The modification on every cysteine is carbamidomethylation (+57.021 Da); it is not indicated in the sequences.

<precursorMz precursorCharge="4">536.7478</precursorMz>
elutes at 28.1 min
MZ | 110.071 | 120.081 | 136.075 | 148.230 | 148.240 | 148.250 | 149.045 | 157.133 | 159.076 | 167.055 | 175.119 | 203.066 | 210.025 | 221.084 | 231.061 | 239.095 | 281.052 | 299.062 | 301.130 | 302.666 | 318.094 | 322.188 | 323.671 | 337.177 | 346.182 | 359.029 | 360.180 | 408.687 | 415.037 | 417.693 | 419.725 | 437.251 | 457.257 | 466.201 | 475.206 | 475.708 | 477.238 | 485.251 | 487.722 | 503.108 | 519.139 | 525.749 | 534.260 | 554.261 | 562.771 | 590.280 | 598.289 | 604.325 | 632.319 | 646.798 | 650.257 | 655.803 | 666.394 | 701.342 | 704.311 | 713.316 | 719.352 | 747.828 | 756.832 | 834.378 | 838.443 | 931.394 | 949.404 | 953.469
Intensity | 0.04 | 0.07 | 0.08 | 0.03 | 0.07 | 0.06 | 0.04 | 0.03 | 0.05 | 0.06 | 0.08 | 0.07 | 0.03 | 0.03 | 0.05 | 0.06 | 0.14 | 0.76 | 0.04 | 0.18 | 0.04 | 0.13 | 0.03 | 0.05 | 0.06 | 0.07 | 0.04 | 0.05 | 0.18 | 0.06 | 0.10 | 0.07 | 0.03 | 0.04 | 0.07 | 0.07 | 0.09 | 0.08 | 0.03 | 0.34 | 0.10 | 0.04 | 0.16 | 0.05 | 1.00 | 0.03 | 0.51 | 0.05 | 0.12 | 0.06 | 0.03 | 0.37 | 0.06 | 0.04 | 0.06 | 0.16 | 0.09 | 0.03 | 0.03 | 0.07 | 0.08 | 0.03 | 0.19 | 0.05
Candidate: ALHYFSDDAGNDGDKTYVR
How sure: 99%
Runners-up: none in contention
Molecular formula: C93H134N26O33 | Theoretical neutral mass: 2142.9607 Da | Error: +0.7 ppm | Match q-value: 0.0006 | Precursor neutral mass: 2142.962 Da
Fragment assignments: 562.771 [y10²⁺], 598.289 [y11²⁺], 655.803 [y12²⁺], 949.404 [b8], 713.316 [y13²⁺], 534.260 [y9²⁺], 322.188 [b3], 632.319 [b5], 419.725 [y7²⁺], 719.352 [b6], 477.238 [y8²⁺], 485.251 [b4], 838.443 [y7], 136.075 [immonium Y], 175.119 [y1], 203.066 [int SD], 120.081 [immonium F], 437.251 [y3], 834.378 [b7], 475.708 [b8²⁺ 13C], 475.206 [b8²⁺], 704.311 [y13-H2O²⁺], 417.693 [b7²⁺], 646.798 [y12-H2O²⁺], 666.394 [y5], 953.469 [y8], 408.687 [b7-H2O²⁺], 604.325 [a5], 231.061 [int DD], 554.261 [y10-NH3²⁺], 466.201 [b8-H2O²⁺], 318.094 [int SDD], 110.071 [immonium H], 701.342 [b6-H2O], 525.749 [y9-NH3²⁺], 301.130 [int HY], 360.180 [b6²⁺], 747.828 [y14-H2O²⁺], 931.394 [b8-H2O], 457.257 [a4], 756.832 [y14²⁺], 157.133 [a2]

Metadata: For digestion, trypsin was used. MS/MS acquired on Orbitrap Eclipse.